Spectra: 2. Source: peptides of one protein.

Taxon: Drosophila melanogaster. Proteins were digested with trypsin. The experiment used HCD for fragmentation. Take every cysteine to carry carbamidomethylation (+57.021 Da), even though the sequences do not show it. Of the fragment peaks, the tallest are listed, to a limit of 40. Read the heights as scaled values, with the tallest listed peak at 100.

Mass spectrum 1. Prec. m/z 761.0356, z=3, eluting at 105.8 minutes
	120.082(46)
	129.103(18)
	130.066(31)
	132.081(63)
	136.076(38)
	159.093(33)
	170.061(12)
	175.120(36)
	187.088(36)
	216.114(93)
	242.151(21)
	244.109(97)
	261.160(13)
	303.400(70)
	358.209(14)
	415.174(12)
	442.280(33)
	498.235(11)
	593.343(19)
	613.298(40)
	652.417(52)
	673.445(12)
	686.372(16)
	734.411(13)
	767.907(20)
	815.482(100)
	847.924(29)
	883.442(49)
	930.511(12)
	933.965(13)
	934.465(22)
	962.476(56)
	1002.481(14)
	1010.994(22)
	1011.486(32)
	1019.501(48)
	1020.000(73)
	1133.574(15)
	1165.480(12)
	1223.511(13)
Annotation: y1+ = 175.120 | y4+ = 442.280 | y6+ = 652.417 | y7+ = 815.482 | y8+ = 930.511 | y10++ = 593.343 | y12++ = 686.372 | y13++ = 767.907 | y14++ = 847.924 | y15++ = 883.442 | y16++ = 933.965 | y17++ = 962.476 | y18++ = 1019.501 | b2+ = 244.109 | b4+ = 415.174 | y18-NH3++ = 1010.994 | a2+ = 216.114 | immonium Y = 136.076 | immonium W = 159.093 | y16++ isotope = 934.465 | y18++ isotope = 1020.000
Proposed peptide: GWNGTACYADRVDYPLPAVR
Est. probability: 0.99

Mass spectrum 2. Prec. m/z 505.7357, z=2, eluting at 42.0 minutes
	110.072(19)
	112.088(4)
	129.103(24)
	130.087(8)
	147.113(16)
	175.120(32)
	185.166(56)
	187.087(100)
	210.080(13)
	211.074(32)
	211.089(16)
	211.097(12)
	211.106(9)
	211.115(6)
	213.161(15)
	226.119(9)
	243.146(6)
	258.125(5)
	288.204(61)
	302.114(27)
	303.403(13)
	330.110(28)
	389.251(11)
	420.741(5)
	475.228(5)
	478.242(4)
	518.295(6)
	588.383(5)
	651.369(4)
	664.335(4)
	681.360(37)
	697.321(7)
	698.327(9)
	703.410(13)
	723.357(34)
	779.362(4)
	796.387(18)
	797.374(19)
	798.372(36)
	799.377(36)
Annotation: y1+ = 147.113 | y3+ = 389.251 | y4+ = 518.295 | y5+ = 681.360 | y6+ = 796.387 | b2+ = 330.110 | y1-H2O+ = 129.103 | y1-NH3+ = 130.087 | y5-NH3+ = 664.335 | y6-NH3+ = 779.362 | a1+ = 187.087 | a2+ = 302.114
Proposed peptide: (+27.99)-WDYENKK
Est. probability: 0.85

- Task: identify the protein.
  Cytochrome c oxidase subunit 4 (COX4, Q9VIQ8).

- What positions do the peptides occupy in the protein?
  GWNGTACYADRVDYPLPAVR (45-64), WDYENKK (173-179).

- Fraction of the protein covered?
  Of 182 residues, they cover 27 (15%).